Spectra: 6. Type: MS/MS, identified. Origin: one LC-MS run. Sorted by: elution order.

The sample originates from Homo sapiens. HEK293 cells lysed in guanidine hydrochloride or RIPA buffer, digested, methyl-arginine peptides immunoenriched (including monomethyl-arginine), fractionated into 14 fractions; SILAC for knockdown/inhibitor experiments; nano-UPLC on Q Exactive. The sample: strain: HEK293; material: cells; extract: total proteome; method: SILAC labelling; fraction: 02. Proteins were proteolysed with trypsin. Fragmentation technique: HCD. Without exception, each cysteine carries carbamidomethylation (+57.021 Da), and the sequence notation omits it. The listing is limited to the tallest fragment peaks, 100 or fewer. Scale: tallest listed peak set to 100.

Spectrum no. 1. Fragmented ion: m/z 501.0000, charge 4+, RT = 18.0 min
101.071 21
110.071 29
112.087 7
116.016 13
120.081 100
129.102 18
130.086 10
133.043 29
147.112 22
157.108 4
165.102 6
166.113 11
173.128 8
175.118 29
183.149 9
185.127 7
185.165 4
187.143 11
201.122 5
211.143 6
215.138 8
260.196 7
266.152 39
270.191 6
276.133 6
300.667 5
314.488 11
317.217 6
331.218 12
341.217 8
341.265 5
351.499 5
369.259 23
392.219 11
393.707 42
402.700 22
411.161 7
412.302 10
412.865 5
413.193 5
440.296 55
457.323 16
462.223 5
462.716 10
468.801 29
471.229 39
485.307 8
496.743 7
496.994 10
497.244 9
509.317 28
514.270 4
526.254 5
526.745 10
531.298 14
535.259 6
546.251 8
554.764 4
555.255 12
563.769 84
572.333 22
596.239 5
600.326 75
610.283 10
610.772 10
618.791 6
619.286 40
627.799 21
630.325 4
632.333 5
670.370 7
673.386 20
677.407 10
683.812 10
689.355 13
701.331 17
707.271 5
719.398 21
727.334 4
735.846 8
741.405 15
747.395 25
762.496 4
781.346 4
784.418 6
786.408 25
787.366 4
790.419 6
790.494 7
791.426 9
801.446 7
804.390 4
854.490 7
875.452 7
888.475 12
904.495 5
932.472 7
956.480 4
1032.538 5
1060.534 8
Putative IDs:
- RLVACFQGQHGTDAERR (confident)
Bonds covered: 12 of 16
Protein match: Rho GTPase-activating protein 17 (ARHGAP17, Q68EM7)
Position in protein: 49-65
Precursor neutral mass: 1999.971 Da
Peaks accounted for:
- y1+, 175.12
- y2+, 331.22
- y2++, 166.11
- y4+, 531.30
- y4++, 266.15
- y7+, 804.39
- y7++, 402.70
- y8++, 471.23
- y8+++, 314.49
- y9++, 535.26
- y10++, 563.77
- y11++, 627.80
- y12++, 701.33
- y13++, 781.35
- b2+, 270.19
- b3+, 369.26
- b4+, 440.30
- b5+, 600.33
- b5++, 300.67
- b6+, 747.40
- b7+, 875.45
- b8+, 932.47
- b9+, 1060.53
- b13++, 735.85
- y1-H2O+, 157.11
- y4-NH3+, 514.27
- y7-NH3+, 787.37
- y8-H2O++, 462.22
- y8-NH3++, 462.72
- y9-H2O++, 526.25
- y9-NH3++, 526.75
- y10-H2O++, 554.76
- y10-NH3++, 555.26
- y11-H2O++, 618.79
- y11-NH3++, 619.29
- b13-NH3++, 727.33
- a3+, 341.27
- a4+, 412.30
- a5+, 572.33
- a6+, 719.40
- a9+, 1032.54
- parent-NH3++++, 496.74
- internal FQ, 276.13
- internal HGTD, 411.16
- imm(Q), 101.07
- imm(H), 110.07
- imm(R-NH3), 112.09
- imm(F), 120.08
- imm(C(cam)), 133.04
- parent-NH3++++ iso1, 496.99
- parent-NH3++++ iso2, 497.24

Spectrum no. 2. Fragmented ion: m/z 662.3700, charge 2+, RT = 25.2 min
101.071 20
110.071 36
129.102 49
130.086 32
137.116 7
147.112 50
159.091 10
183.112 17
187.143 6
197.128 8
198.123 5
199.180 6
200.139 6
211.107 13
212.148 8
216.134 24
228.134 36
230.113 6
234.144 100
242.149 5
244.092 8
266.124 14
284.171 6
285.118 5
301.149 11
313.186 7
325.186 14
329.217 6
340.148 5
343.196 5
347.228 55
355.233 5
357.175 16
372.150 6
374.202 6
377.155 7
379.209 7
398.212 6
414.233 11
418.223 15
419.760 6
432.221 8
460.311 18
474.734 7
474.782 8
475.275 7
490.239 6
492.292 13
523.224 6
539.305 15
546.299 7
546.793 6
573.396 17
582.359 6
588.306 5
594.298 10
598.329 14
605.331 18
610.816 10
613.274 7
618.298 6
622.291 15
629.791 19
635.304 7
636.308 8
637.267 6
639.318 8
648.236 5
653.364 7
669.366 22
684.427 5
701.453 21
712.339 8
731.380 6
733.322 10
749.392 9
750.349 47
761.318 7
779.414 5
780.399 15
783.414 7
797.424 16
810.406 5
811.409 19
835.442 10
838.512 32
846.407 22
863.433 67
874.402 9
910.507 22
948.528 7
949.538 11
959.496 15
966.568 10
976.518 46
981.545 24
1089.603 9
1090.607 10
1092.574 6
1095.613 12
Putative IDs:
- LNEQHQLILSK isolated at M+1 (probable)
Bonds covered: 10 of 10
Protein match: Stromal membrane-associated protein 1 (SMAP1, Q8IYB5)
Position in protein: 13-23
Precursor neutral mass: 1322.725 Da (M+1 peak)
Peaks accounted for:
- y1+, 147.11
- y2+, 234.14
- y3+, 347.23
- y4+, 460.31
- y5+, 573.40
- y6+, 701.45
- y7+, 838.51
- y7++, 419.76
- y8+, 966.57
- y9+, 1095.61
- y10++, 605.33
- b2+, 228.13
- b3+, 357.18
- b5+, 622.29
- b6+, 750.35
- b7+, 863.43
- b7++, 432.22
- b8+, 976.52
- b9+, 1089.60
- y1-H2O+, 129.10
- y1-NH3+, 130.09
- y2-H2O+, 216.13
- y3-H2O+, 329.22
- y6-NH3+, 684.43
- y8-NH3+, 949.54
- y8-H2O++, 474.78
- y8-NH3++, 475.28
- y9-H2O++, 539.31
- b2-NH3+, 211.11
- b3-NH3+, 340.15
- b6-NH3+, 733.32
- b7-NH3+, 846.41
- b8-NH3+, 959.50
- a2+, 200.14
- a5+, 594.30
- a7+, 835.44
- a8+, 948.53
- parent-NH3++, 653.36
- internal QL, 242.15
- internal NE, 244.09
- internal QH, 266.12
- internal QLI, 355.23
- internal NEQ, 372.15
- internal HQL, 379.21
- internal HQLI, 492.29
- internal EQHQ, 523.22
- imm(Q), 101.07
- imm(H), 110.07
- b9+ iso1, 1090.61

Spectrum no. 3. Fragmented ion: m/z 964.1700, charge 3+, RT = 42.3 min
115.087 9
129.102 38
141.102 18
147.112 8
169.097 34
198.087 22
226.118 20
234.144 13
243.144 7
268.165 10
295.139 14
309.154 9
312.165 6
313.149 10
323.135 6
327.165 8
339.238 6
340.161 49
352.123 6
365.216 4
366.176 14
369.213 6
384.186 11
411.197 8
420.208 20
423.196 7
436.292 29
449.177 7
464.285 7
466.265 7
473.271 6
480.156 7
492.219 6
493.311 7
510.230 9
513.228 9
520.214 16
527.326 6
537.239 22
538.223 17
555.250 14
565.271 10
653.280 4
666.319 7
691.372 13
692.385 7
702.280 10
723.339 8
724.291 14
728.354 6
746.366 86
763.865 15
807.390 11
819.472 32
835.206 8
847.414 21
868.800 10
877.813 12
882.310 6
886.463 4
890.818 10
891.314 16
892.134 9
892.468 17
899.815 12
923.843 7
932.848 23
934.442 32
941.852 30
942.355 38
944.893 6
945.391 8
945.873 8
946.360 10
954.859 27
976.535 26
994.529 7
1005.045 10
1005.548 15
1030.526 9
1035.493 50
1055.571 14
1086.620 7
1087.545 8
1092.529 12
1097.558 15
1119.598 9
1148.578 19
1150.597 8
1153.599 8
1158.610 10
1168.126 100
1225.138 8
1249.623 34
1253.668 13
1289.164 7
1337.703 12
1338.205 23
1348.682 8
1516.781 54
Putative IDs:
- GSAPAGNPGATGPPLKPAVTLTSTPTQGESK isolated at M+1 (probable)
Bonds covered: 19 of 30
Protein match: Chromodomain-helicase-DNA-binding protein 8 (CHD8, Q9HCK8)
Position in protein: 255-285
Precursor neutral mass: 2889.488 Da (M+1 peak)
Peaks accounted for:
- y1+, 147.11
- y2+, 234.14
- y4+, 420.21
- y7+, 746.37
- y8+, 847.41
- y9+, 934.44
- y11+, 1148.58
- y12+, 1249.62
- y13+, 1348.68
- y15+, 1516.78
- y19++, 976.54
- y20++, 1005.05
- y21++, 1055.57
- y23++, 1119.60
- y24++, 1168.13
- y25++, 1225.14
- y26++, 1253.67
- y27++, 1289.16
- y28++, 1337.70
- y28+++, 892.13
- b4+, 313.15
- b5+, 384.19
- b7+, 555.25
- y1-H2O+, 129.10
- y7-H2O+, 728.35
- b3-H2O+, 198.09
- b4-H2O+, 295.14
- b5-H2O+, 366.18
- b6-H2O+, 423.20
- b7-H2O+, 537.24
- b7-NH3+, 538.22
- internal AP-CO, 141.10
- internal AP, 169.10
- internal PAG, 226.12
- internal PAV, 268.17
- internal PTQ-H2O, 309.15
- internal PTQ, 327.17
- internal PLK, 339.24
- internal PAGN, 340.16
- internal GPPL, 365.22
- internal PAVT, 369.21
- internal PPLK, 436.29
- internal PTQGE, 513.23
- y28+++ iso1, 892.47
- y20++ iso1, 1005.55
- y28++ iso1, 1338.21

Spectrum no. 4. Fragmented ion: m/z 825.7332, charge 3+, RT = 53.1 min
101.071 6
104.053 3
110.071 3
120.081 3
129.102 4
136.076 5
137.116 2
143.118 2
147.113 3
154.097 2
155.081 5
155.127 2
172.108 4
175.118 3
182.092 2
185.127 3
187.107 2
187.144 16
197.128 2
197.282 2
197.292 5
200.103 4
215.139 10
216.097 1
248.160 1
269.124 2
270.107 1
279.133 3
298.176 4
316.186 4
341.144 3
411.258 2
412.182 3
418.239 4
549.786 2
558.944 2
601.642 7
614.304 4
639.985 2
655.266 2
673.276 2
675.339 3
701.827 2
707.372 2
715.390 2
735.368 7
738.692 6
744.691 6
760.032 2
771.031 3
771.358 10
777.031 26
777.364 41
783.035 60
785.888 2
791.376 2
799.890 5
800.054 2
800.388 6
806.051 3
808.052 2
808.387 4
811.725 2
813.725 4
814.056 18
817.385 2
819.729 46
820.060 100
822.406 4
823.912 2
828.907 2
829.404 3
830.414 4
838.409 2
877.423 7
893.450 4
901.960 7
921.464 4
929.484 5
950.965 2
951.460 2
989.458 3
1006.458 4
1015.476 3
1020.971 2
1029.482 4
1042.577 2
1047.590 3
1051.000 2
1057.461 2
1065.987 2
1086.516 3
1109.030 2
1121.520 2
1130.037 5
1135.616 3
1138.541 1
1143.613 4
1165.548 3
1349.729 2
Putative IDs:
- QASAAEDRIRELEEAMAGERDK (probable)
Bonds covered: 10 of 21
Protein match: Lamin-B2 (LMNB2, Q03252)
Position in protein: 327-348
Precursor neutral mass: 2474.178 Da
Peaks accounted for:
- y1+, 147.11
- y3+, 418.24
- y6+, 675.34
- y8+, 877.42
- y9+, 1006.46
- y14++, 823.91
- y15++, 901.96
- y20++, 1138.54
- b2+, 200.10
- b7+, 673.28
- b10++, 549.79
- b11++, 614.30
- b13++, 735.37
- b14++, 799.89
- b19++, 1029.48
- y1-H2O+, 129.10
- y15-NH3++, 893.45
- y16-NH3++, 950.97
- y17-NH3++, 1015.48
- y18-NH3++, 1051.00
- y19-NH3++, 1086.52
- y20-NH3++, 1130.04
- y21-NH3++, 1165.55
- b2-H2O+, 182.09
- b3-H2O+, 269.12
- b3-NH3+, 270.11
- b4-NH3+, 341.14
- b5-NH3+, 412.18
- b7-H2O+, 655.27
- b14-NH3++, 791.38
- b19-NH3++, 1020.97
- a1+, 101.07
- a2+, 172.11
- parent-H2O+++, 819.73
- parent-NH3+++, 820.06
- imm(M), 104.05
- b14++ iso1, 800.39
- y16-NH3++ iso1, 951.46

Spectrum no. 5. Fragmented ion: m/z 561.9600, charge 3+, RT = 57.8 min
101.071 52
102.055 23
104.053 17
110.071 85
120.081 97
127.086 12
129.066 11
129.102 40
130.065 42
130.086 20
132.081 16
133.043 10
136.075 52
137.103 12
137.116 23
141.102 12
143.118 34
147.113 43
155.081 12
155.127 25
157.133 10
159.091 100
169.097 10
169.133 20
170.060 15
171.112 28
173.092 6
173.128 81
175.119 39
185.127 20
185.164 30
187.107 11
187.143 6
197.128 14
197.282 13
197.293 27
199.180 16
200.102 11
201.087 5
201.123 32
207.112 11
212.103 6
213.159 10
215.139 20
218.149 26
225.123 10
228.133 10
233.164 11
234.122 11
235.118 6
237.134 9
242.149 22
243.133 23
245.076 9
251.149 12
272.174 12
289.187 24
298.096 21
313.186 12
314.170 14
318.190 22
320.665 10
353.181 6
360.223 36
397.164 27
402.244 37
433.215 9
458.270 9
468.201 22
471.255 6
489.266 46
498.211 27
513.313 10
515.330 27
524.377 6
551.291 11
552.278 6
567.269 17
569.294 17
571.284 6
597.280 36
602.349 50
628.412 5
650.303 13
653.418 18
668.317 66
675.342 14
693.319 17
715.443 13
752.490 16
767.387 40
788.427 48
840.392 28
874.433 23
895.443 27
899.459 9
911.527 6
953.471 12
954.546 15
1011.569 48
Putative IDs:
- TVCHVAVQWLEAAAK isolated at M+1 (probable)
Bonds covered: 12 of 14
Protein match: Kelch repeat and BTB domain-containing protein 7 (KBTBD7, Q8WVZ9)
Position in protein: 238-252
Precursor neutral mass: 1682.858 Da (M+1 peak)
Peaks accounted for:
- y1+, 147.11
- y2+, 218.15
- y3+, 289.19
- y4+, 360.22
- y5+, 489.27
- y6+, 602.35
- y7+, 788.43
- b2+, 201.12
- b4+, 498.21
- b5+, 597.28
- b6+, 668.32
- b7+, 767.39
- b8+, 895.44
- y1-H2O+, 129.10
- y1-NH3+, 130.09
- y5-H2O+, 471.26
- y8-NH3+, 899.46
- b6-H2O+, 650.30
- a2+, 173.13
- internal LEA, 314.17
- internal VCH, 397.16
- internal CHVA, 468.20
- imm(Q), 101.07
- imm(E), 102.06
- imm(H), 110.07
- imm(C(cam)), 133.04
- imm(W), 159.09

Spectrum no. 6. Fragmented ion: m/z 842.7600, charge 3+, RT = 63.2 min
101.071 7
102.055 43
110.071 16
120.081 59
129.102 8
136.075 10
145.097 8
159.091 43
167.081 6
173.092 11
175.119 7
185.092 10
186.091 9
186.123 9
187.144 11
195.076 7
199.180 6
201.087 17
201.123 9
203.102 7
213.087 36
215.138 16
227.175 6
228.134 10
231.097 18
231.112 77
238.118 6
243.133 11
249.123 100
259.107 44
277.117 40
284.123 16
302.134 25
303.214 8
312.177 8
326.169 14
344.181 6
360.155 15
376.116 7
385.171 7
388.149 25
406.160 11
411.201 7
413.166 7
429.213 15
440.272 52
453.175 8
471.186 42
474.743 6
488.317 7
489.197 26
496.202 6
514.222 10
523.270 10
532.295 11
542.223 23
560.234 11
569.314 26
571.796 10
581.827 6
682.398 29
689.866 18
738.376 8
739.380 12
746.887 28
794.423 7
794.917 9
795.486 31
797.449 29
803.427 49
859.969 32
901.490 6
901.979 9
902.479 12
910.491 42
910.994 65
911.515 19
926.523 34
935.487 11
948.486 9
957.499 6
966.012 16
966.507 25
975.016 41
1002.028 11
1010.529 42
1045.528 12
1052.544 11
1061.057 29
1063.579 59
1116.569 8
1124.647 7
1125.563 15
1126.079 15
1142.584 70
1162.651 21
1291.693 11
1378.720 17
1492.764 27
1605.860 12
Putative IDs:
- EFETAETLLNSEVHMLLEHRK (confident)
Bonds covered: 18 of 20
Protein match: DNA-directed RNA polymerase II subunit RPB4 (POLR2D, O15514)
Position in protein: 25-45
Precursor neutral mass: 2525.258 Da
Peaks accounted for:
- y2+, 303.21
- y3+, 440.27
- y4+, 569.31
- y5+, 682.40
- y6+, 795.49
- y7+, 926.52
- y8+, 1063.58
- y8++, 532.30
- y9+, 1162.65
- y9++, 581.83
- y10+, 1291.69
- y11+, 1378.72
- y11++, 689.87
- y12+, 1492.76
- y12++, 746.89
- y13+, 1605.86
- y13++, 803.43
- y14++, 859.97
- y15++, 910.49
- y16++, 975.02
- y17++, 1010.53
- y18++, 1061.06
- b2+, 277.12
- b3+, 406.16
- y1-H2O+, 129.10
- y12-NH3++, 738.38
- y13-H2O++, 794.42
- y13-NH3++, 794.92
- y15-H2O++, 901.49
- y15-NH3++, 901.98
- y16-H2O++, 966.01
- y16-NH3++, 966.51
- y17-NH3++, 1002.03
- y18-NH3++, 1052.54
- y19-H2O++, 1116.57
- b2-H2O+, 259.11
- b3-H2O+, 388.15
- b4-H2O+, 489.20
- b5-H2O+, 560.23
- a1+, 102.06
- a2+, 249.12
- internal TA-CO, 145.10
- internal TA, 173.09
- internal TL-CO, 187.14
- internal LL-CO, 199.18
- internal AE, 201.09
- internal ET-CO, 203.10
- internal ET-H2O, 213.09
- internal TL, 215.14
- internal LL, 227.18
- internal LN, 228.13
- internal ET, 231.10
- internal LE, 243.13
- internal ETA-H2O, 284.12
- internal ETA, 302.13
- internal ETL-H2O, 326.17
- internal ETL, 344.18
- imm(H), 110.07
- imm(F), 120.08
- y15-NH3++ iso1, 902.48
- y15++ iso1, 910.99